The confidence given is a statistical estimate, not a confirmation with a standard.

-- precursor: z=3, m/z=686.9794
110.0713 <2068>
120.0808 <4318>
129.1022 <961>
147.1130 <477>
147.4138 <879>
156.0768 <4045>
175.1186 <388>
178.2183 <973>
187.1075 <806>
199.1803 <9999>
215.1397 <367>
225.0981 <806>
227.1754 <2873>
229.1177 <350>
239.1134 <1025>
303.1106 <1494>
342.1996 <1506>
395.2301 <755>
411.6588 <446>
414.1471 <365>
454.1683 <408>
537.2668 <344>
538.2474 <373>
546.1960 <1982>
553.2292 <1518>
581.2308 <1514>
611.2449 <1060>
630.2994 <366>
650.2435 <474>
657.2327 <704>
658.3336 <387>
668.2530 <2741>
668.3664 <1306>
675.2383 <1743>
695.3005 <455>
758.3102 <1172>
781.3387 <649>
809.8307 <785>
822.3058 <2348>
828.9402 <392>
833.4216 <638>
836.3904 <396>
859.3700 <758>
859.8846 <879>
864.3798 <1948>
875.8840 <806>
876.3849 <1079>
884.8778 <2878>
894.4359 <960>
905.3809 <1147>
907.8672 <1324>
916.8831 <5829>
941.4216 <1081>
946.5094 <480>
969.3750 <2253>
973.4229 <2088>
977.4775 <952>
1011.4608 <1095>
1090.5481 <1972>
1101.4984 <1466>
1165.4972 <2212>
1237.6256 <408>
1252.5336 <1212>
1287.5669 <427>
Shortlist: {"IIDVNDHSPVFFENEM[Oxidation]H": "99%"}
Calculated mass: 2057.9153 Da
Mass error: +0.5 ppm
Intensity explained: 74%
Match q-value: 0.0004
Peptide ends: one end was not made by the enzyme
Assignments: 110.0713 is immonium H; 120.0808 is immonium F; 156.0768 is y1; 199.1803 is a2; 225.0981 is int. HS; 227.1754 is b2; 229.1177 is int. ID; 239.1134 is y2-CH4SO; 303.1106 is y2; 342.1996 is b3; 411.6588 is y6^2; 414.1471 is y3-H2O; 454.1683 is int. NDHS; 537.2668 is b10-NH3^2; 546.1960 is y4; 611.2449 is y5-CH4SO; 657.2327 is y5-H2O; 675.2383 is y5; 695.3005 is y11^2; 758.3102 is y6-CH4SO; 809.8307 is y13^2; 822.3058 is y6; 859.3700 is y14^2; 859.8846 is y14^2 13C; 884.8778 is y15-CH4SO^2; 894.4359 is b8; 905.3809 is y7-CH4SO; 907.8672 is y15-H2O^2; 916.8831 is y15^2; 941.4216 is y16-CH4SO^2; 969.3750 is y7; 973.4229 is y16^2; 1090.5481 is b10; 1101.4984 is y9-CH4SO; 1165.4972 is y9; 1237.6256 is b11; 1252.5336 is y10

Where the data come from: Experimental condition: run type: standard; material: synthetic tryptic peptide pool. Note that the data were acquired on Orbitrap Fusion ETD with HCD fragmentation. The sample consists of synthetic peptides.